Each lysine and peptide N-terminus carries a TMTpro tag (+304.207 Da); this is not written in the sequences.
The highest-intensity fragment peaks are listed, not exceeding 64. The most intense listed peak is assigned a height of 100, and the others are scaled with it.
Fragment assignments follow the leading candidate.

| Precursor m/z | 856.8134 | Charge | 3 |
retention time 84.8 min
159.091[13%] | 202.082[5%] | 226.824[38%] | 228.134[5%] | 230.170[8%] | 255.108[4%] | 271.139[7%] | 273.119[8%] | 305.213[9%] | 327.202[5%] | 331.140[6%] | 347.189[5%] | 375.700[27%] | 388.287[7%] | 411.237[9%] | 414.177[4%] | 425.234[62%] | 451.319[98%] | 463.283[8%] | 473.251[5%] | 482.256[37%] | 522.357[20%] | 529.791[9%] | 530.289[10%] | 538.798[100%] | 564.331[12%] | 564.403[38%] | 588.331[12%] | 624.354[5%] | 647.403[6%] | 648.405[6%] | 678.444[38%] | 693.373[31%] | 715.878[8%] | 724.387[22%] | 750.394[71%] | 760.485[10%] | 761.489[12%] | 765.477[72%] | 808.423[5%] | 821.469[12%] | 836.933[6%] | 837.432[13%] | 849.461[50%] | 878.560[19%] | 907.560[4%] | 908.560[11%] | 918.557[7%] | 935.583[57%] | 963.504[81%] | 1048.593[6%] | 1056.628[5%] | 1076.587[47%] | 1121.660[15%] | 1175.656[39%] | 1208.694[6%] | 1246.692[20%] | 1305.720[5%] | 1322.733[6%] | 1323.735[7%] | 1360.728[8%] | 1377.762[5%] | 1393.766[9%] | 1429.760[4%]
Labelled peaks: imm(W) at 159.091 | internal NS at 202.082 | internal NL at 228.134 | internal ANS-H2O at 255.108 | internal GVN at 271.139 | internal ANS at 273.119 | tag ion at 305.213 | internal VNL at 327.202 | internal SWG at 331.140 | y1+ at 451.319 | b2+ at 463.283 | b3+ at 564.331 | y2+ at 564.403 | y3+ at 678.444 | b4+ at 693.373 | b5+ at 750.394 | y4+ at 765.477 | a6+ at 821.469 | b6+ at 849.461 | y5+ at 878.560 | y6-NH3+ at 918.557 | y6+ at 935.583 | b7+ at 963.504 | a8+ at 1048.593 | b8+ at 1076.587 | y7+ at 1121.660 | b9+ at 1175.656 | y8+ at 1208.694 | b10+ at 1246.692 | y9-NH3+ at 1305.720 | y9+ at 1322.733 | y9+ isotope at 1323.735 | b11+ at 1360.728 | y10+ at 1393.766 | b12-H2O+ at 1429.760
Candidate sequences:
1) GTTEGVNLVANSWGLSNLK, probability 0.99
Mods: only the fixed ones
Calculated monoisotopic mass: 2567.4204 Da
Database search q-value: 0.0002
Species: Bdellovibrio bacteriovorus
Measured neutral mass: 2567.418 Da
Stretches of unproven order: G1-T2

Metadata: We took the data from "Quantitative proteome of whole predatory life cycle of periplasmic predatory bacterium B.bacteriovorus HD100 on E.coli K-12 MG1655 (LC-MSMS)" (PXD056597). Sample: Bdellovibrio bacteriovorus HD100. The sample: strain: HD100 and K-12 MG1655; material: cell pellet; genotype: wild type; medium: Ca/HEPES buffer. The proteins underwent trypsin digestion. Instrument | Orbitrap Fusion Lumos.